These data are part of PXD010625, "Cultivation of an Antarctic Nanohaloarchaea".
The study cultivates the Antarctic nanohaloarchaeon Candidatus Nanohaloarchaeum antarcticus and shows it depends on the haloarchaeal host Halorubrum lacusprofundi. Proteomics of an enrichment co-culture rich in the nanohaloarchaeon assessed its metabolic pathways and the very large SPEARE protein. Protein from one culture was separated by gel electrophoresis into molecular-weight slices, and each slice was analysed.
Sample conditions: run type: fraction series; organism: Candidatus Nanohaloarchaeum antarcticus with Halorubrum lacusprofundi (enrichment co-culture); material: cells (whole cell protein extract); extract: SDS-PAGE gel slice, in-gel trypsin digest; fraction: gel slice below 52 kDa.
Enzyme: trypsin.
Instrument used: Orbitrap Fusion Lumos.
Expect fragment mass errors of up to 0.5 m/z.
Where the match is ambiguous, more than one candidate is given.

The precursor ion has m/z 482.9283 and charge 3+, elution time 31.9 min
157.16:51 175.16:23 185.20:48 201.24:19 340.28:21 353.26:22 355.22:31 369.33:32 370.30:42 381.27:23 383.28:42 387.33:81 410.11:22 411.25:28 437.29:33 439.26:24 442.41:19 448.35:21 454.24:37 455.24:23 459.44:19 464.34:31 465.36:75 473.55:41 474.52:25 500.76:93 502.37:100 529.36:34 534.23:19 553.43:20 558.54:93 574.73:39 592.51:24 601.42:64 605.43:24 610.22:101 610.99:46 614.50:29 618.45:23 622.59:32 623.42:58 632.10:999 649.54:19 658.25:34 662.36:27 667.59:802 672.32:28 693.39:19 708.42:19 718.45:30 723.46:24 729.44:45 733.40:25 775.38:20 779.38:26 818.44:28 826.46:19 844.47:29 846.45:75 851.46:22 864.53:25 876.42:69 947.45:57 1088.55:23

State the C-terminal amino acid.
Arginine, symbol R.

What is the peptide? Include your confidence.
LAFDRDGAVDVLR
How sure: 99%

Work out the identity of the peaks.
m/z 175.16: y(1)
m/z 185.20: b(2)
m/z 369.33: y(3)-H2O
m/z 370.30: y(3)-NH3
m/z 387.33: y(3)
m/z 500.76: y(9)++
m/z 502.37: y(4)
m/z 558.54: y(10)++
m/z 601.42: y(5)
m/z 632.10: y(11)++
m/z 667.59: y(12)++
m/z 718.45: b(6)
m/z 729.44: y(7)
m/z 775.38: b(7)
m/z 844.47: y(8)
m/z 846.45: b(8)

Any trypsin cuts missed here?
Cleavage did not occur after R5; the total is 1.